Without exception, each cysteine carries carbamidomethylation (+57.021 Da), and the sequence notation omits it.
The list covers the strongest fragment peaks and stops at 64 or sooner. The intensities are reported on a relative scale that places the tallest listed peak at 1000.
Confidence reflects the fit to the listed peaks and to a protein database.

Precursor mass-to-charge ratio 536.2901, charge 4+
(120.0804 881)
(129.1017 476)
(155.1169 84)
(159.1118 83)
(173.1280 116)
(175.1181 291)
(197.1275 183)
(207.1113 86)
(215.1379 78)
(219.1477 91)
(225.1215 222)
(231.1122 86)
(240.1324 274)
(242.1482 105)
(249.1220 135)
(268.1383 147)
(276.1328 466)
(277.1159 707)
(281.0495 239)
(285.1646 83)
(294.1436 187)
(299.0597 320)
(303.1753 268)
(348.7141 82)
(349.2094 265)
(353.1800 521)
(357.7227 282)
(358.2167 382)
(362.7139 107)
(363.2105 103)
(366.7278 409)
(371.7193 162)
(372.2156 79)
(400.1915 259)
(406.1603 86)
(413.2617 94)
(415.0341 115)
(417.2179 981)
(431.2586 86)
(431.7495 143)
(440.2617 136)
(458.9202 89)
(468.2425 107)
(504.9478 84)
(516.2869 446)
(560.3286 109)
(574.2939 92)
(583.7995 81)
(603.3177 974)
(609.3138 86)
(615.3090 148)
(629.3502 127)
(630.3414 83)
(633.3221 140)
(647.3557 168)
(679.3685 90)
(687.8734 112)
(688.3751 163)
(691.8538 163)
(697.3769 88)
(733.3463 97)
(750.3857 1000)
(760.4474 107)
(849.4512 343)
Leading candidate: QRKFSIFEEKVFSVNGAR (99%)
PTMs: none | Chemical formula: C97H152N28O27 | Calculated mass: 2141.1382 Da | Error: -3.2 ppm | Intensity explained: 54% | Cleavages seen: 12 of 17 | Organism: Homo sapiens | Observed mass: 2141.131 Da
Assignments:
(120.0804 881) immonium F
(129.1017 476) n/a
(155.1169 84) n/a
(159.1118 83) n/a
(173.1280 116) n/a
(175.1181 291) y1
(197.1275 183) n/a
(207.1113 86) n/a
(215.1379 78) n/a
(219.1477 91) n/a
(225.1215 222) n/a
(231.1122 86) n/a
(240.1324 274) n/a
(242.1482 105) n/a
(249.1220 135) internal FE-28
(268.1383 147) b2-17
(276.1328 466) n/a
(277.1159 707) internal FE
(281.0495 239) n/a
(285.1646 83) b2
(294.1436 187) n/a
(299.0597 320) n/a
(303.1753 268) y3
(348.7141 82) n/a
(349.2094 265) n/a
(353.1800 521) n/a
(357.7227 282) n/a
(358.2167 382) n/a
(362.7139 107) n/a
(363.2105 103) n/a
(366.7278 409) n/a
(371.7193 162) b6-18^2+
(372.2156 79) b6-17^2+
(400.1915 259) y4-17
(406.1603 86) internal FEE
(413.2617 94) b3
(415.0341 115) n/a
(417.2179 981) y4
(431.2586 86) n/a
(431.7495 143) n/a
(440.2617 136) n/a
(458.9202 89) n/a
(468.2425 107) n/a
(504.9478 84) n/a
(516.2869 446) y5
(560.3286 109) b4
(574.2939 92) b9-18^2+
(583.7995 81) n/a
(603.3177 974) y6
(609.3138 86) y11-18^2+
(615.3090 148) n/a
(629.3502 127) b5-18
(630.3414 83) n/a
(633.3221 140) n/a
(647.3557 168) b5
(679.3685 90) n/a
(687.8734 112) b11-18^2+
(688.3751 163) b11-17^2+
(691.8538 163) y12^2+
(697.3769 88) n/a
(733.3463 97) n/a
(750.3857 1000) y7
(760.4474 107) b6
(849.4512 343) y8

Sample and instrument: The sample was taken from Homo sapiens. For digestion, trypsin was used. Spectra were acquired by HCD fragmentation.